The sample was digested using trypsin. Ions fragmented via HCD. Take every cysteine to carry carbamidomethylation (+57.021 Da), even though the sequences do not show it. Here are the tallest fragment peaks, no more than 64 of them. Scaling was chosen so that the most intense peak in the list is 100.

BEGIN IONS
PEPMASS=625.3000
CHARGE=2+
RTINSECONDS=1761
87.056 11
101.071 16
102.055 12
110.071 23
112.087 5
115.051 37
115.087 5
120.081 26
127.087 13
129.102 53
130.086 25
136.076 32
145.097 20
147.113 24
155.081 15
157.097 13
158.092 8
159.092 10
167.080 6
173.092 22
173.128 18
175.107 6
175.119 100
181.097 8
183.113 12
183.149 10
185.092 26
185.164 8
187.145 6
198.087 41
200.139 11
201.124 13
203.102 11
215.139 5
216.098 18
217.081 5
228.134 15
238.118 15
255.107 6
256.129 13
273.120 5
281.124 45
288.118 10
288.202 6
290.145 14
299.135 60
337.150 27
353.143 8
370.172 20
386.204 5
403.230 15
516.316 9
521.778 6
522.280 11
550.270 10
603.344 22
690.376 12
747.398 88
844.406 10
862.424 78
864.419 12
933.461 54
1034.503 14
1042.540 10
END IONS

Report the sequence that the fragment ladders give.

Since the precursor at m/z 625.3000 has charge 2+, its neutral mass is 1248.585 Da.

y-ion ladder, read starting at the C-terminus, from H2O plus a proton (19.018):
y1 175.119: +156.101 = R
y2 290.145: +115.026 = D
y3 403.230: +113.085 = L/I
y4 516.316: +113.086 = L/I
y5 603.344: +87.028 = S
y6 690.376: +87.032 = S
y7 747.398: +57.022 = G
y8 862.424: +115.026 = D
y9 933.461: +71.037 = A
y10 1034.503: +101.042 = T
Last y -> MH+ (whole peptide): 215.09 = perhaps N + T, or Q + S (order unknown)

The b ladder begins at 1.007 (a proton) and is read from the N-terminus:
b 115.051: +114.044 = tentatively N, or G + G
b 216.098: +101.047 = T

Reading, N- to C-terminus: <114.044>TTADGSSLLDR (unresolved stretches are given as masses). I and L are not distinguished.

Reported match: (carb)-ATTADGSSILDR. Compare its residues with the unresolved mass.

114.044 = (carb)-A (calculated 114.043)
The whole peptide comes to 1248.595 Da, against 1248.585 measured.

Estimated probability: 90%
Annotated peaks: y1+ (175.12) | y2+ (290.15) | y3+ (403.23) | y4+ (516.32) | y5+ (603.34) | y6+ (690.38) | y7+ (747.40) | y8+ (862.42) | y9+ (933.46) | y10+ (1034.50) | b1+ (115.05) | b2+ (216.10) | y1-NH3+ (158.09) | y2-NH3+ (273.12) | y3-NH3+ (386.20) | y8-H2O+ (844.41) | b2-H2O+ (198.09) | b3-H2O+ (299.14) | b4-H2O+ (370.17) | a1+ (87.06) | int. TA-CO (145.10) | int. TA-H2O (155.08) | int. TA (173.09) | int. SI-CO (173.13) | int. TT-CO (175.11) | int. SI-H2O (183.11) | int. TT-H2O (185.09) | int. SI (201.12) | int. TT (203.10) | int. TAD (288.12) | imm. R-NH3 (112.09)